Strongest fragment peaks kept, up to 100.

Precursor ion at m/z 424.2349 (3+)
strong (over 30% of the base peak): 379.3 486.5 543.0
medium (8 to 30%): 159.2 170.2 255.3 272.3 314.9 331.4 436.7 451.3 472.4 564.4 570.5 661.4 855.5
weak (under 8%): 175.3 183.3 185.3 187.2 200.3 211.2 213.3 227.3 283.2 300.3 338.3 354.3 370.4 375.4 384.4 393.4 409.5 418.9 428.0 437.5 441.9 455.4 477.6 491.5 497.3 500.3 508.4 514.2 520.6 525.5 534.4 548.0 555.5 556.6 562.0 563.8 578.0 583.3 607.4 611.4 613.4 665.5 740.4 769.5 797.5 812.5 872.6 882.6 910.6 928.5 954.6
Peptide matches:
  WLVDERPSIR: 99%
Modifications: none; Elemental formula: C57H91N17O16; Precursor error: -0.1 ppm; Cleavages seen: 7 of 9; Order taken from the database: P7-I9
Peaks accounted for:
175.3 → y1
472.4 → y4
314.9 → y5^2
379.3 → y6^2
436.7 → y7^2
486.5 → y8^2
543.0 → y9^2
300.3 → b2
514.2 → b4
740.4 → y6-NH3
855.5 → y7-NH3
272.3 → a2
159.2 → imm(W)

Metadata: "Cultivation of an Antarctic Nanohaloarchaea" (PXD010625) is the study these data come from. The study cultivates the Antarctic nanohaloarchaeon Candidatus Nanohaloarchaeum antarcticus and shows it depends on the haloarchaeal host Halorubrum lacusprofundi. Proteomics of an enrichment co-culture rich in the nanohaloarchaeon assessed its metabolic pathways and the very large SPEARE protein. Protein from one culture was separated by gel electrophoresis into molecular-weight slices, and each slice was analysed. Sample conditions: run type: fraction series; organism: Candidatus Nanohaloarchaeum antarcticus with Halorubrum lacusprofundi (enrichment co-culture); material: cells (whole cell protein extract); extract: SDS-PAGE gel slice, in-gel trypsin digest; fraction: gel slice 95-175 kDa. The proteins underwent trypsin digestion. Measured on Orbitrap Fusion Lumos. Expect fragment mass errors of up to 0.5 m/z.